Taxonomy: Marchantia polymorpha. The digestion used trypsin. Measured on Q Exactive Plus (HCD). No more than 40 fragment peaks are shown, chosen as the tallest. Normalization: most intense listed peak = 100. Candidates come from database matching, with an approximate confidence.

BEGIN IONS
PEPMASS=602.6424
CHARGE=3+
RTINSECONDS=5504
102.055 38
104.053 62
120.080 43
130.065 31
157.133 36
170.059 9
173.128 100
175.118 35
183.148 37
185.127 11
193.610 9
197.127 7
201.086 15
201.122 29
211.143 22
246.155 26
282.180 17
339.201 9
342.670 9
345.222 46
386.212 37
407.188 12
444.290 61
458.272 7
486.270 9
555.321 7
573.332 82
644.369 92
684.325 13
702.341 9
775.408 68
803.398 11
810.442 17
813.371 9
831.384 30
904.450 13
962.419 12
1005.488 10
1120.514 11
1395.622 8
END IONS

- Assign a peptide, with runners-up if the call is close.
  {"SLPLAGFDTEMAEVVAR": 0.99}

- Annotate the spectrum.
  102.055	imm. E
104.053	imm. M
120.080	imm. F
157.133	int LA-CO
173.128	a(2)
175.118	y(1)
183.148	int LP-CO
185.127	int LA
201.086	int AE
201.122	b(2)
211.143	int LP
246.155	y(2)
282.180	int PLA
339.201	int PLAG
345.222	y(3)
444.290	y(4)
486.270	int PLAGF
555.321	y(5)-H2O
573.332	y(5)
644.369	y(6)
775.408	y(7)
803.398	y(15)²⁺
904.450	y(8)
1005.488	y(9)
1120.514	y(10)

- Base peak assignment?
  At m/z 173.128: a(2), corresponding to the first 2 residues (SL), charge 1+, minus CO.

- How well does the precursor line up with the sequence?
  The calculated m/z equals 602.6416; accordingly, the error equals +1.3 ppm.